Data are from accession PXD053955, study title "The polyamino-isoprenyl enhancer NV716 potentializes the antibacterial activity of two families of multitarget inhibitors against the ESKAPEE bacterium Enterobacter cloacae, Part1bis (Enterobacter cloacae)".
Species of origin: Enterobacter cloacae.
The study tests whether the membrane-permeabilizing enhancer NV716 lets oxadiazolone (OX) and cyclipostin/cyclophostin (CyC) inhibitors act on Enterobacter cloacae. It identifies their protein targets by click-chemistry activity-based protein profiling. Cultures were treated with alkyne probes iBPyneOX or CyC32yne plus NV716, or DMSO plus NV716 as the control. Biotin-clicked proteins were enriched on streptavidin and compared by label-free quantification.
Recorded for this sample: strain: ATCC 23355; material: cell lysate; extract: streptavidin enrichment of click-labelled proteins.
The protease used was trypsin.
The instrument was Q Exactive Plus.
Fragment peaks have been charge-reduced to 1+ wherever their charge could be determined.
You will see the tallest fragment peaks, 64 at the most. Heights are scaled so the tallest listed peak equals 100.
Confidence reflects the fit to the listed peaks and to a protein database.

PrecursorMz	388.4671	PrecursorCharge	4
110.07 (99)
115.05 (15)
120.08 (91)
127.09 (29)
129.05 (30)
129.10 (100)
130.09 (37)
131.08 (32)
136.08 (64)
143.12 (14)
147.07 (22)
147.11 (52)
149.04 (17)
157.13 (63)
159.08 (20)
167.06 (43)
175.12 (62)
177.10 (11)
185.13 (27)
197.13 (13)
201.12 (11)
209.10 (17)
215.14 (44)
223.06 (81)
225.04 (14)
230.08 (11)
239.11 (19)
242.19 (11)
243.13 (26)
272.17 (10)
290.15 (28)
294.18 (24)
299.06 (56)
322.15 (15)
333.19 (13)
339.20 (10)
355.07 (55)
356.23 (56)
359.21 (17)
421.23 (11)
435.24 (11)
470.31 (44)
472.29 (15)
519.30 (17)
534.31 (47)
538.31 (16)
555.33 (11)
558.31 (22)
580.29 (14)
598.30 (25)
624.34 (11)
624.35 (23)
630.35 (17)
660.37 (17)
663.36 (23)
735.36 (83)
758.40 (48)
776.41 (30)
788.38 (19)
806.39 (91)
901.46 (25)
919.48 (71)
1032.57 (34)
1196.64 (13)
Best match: AIK(+43.01)YLLAHEQGHK
Conf.: medium
Next best: (+43.01)-AIKYLLAHEQGHK, very low
From protein: Ribonuclease R (rnr, A0A7H8U9V1) | Residues: 581-593 | Taxon: Enterobacter cloacae
Assignments under the best match: Imm-H (110.07), y1-H2O (129.10), y1-NH3 (130.09), Imm-Y (136.08), y1 (147.11), a2 (157.13), b2 (185.13), b3-NH3 (339.20), b3 (356.23), b4 (519.30), y5-H2O (580.29), y5 (598.30), y6 (735.36), y7-H2O (788.38), y7 (806.39), y8-H2O (901.46), y8 (919.48), y9 (1032.57)